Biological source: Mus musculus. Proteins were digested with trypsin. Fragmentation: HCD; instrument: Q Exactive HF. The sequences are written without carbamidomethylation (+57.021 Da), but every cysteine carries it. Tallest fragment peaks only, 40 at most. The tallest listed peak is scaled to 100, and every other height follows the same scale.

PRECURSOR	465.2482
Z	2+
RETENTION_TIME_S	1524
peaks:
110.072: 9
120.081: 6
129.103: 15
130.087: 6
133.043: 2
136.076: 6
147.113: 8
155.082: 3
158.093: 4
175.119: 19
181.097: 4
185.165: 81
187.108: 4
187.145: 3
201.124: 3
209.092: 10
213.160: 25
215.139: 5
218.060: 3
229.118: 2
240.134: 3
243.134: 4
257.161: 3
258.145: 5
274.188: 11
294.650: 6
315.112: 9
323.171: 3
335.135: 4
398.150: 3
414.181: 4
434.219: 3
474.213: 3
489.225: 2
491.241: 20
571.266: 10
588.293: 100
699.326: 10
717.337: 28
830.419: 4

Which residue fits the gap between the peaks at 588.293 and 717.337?
The separation is 129.044, consistent with glutamate (E) at residue mass 129.043.

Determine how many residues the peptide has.
Residue count: 8.

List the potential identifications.
VIEPGCVR
Estimated probability: 99%

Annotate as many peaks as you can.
{"y5": 588.293, "a2": 185.165, "y6": 717.337, "b2": 213.160, "y4": 491.241, "y1": 175.119, "y2": 274.188, "y5-NH3": 571.266, "y6-H2O": 699.326, "internal-PGC": 315.112, "y5²⁺": 294.650, "internal-IE-CO": 215.139, "y7": 830.419, "internal-PGCV": 414.181, "internal-IE": 243.134, "y1-NH3": 158.093, "internal-PG": 155.082, "internal-GC": 218.060, "y2-NH3": 257.161, "y4-NH3": 474.213, "y3": 434.219, "imm C(cam)": 133.043}